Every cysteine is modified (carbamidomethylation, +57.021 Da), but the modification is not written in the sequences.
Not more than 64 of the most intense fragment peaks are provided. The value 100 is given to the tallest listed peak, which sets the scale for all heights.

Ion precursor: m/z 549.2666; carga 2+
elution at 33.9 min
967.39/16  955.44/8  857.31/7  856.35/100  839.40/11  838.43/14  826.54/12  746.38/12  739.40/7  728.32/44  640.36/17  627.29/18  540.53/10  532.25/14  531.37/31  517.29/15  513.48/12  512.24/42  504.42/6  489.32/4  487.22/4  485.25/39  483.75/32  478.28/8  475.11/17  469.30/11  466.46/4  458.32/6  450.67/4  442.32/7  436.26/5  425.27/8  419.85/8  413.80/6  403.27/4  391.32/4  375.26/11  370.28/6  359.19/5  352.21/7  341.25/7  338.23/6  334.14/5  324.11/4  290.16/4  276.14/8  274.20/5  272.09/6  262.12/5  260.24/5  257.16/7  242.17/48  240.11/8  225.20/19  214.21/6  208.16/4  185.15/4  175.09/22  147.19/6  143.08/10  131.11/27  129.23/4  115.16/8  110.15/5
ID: LQQTDSSYR
Chance of being right: 0.99
Lower-ranked matches: nothing close
Modified residues: none
Elemental formula: C45H72N14O18
Mass error: +3.4 ppm
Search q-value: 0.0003
Precursor neutral mass: 1096.519 Da
Ion assignments:
- 175.09: y1
- 214.21: a2
- 225.20: b2-17
- 242.17: b2
- 338.23: y2
- 352.21: b3-18
- 370.28: b3
- 425.27: y3
- 483.75: y8-18^2+
- 512.24: y4
- 540.53: prec-18^2+
- 627.29: y5
- 728.32: y6
- 838.43: y7-18
- 856.35: y7
- 857.31: y7 isotope
- 967.39: y8-17

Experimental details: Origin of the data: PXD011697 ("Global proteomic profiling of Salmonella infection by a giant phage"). The analysed material came from Salmonella phage SPN3US. The digesting enzyme was trypsin. MS used: Orbitrap Fusion Lumos. Expect fragment mass errors of up to 0.5 m/z.